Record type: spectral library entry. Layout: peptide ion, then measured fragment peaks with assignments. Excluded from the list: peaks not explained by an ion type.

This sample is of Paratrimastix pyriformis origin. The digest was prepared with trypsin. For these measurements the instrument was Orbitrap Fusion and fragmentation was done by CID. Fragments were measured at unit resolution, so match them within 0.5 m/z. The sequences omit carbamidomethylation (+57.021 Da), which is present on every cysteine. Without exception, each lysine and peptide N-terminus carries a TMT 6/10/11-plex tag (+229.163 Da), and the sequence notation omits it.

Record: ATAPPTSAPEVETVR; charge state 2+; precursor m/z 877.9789
<peaks>
273.31=0.05 a1
301.23=0.22 b1
358.26=0.14 y3-NH3
374.28=0.09 a2
375.33=0.10 y3
384.31=0.11 b2-H2O
402.29=0.51 b2
403.30=0.12 b2 M+1
455.27=0.20 b3-H2O
456.21=0.04 b3-H2O M+1
473.32=0.96 b3
474.25=0.30 b3 M+1
570.29=0.06 b4
603.29=0.21 y5
604.33=0.11 y5 M+1
642.27=0.49 y12^2
768.49=0.04 b6
829.47=0.22 y7
830.48=0.15 y7 M+1
926.44=0.16 b8
987.49=0.05 y9
1088.56=0.05 y10
1265.71=0.10 y12-NH3
1282.77=1.00 y12
1353.77=0.10 y13
1380.83=0.05 b12
1454.84=0.10 y14
</peaks>
Posterior probability: 99%